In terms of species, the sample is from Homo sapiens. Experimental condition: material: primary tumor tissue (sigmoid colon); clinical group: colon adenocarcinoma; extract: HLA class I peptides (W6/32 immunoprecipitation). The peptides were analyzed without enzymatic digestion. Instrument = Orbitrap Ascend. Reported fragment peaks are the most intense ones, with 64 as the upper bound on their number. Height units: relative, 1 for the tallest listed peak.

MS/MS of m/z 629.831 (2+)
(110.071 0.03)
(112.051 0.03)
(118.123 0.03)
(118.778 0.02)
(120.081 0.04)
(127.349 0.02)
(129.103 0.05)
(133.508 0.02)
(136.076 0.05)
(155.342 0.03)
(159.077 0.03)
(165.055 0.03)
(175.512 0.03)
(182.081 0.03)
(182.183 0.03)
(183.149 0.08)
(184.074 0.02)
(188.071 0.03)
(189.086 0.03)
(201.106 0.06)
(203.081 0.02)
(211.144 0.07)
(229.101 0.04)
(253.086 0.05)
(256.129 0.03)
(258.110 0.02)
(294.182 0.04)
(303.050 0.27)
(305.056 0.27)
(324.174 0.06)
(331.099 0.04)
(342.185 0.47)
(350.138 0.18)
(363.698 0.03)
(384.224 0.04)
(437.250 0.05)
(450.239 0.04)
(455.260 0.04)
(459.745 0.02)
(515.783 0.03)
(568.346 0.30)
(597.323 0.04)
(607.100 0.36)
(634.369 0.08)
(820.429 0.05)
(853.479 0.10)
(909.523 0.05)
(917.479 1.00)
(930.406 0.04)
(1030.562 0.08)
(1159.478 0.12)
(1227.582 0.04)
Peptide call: MPLPGTKALPSM[+15.9949] [good, 90%]
Molecular formula: C55H95N13O16S2
Theoretical neutral mass: 1257.6461 Da
Explained intensity: 59%
Organism: Homo sapiens
Neutral mass: 1257.647 Da
Order not shown by the fragments: M1-P2, G5-L9, S11-M12
Peak identities: 159.077 int. GT, 183.149 int. PL-28, 189.086 y2-64, 201.106 a2, 211.144 int. PL, 229.101 b2, 253.086 y2, 256.129 int. PGT, 324.174 b3-18, 342.185 b3, 350.138 y3, 384.224 int. PGTK, 450.239 y9-18(2+), 455.260 b9(2+), 515.783 y10(2+), 568.346 int. PGTKAL, 820.429 y8, 853.479 y9-64, 909.523 b9, 917.479 y9, 1030.562 y10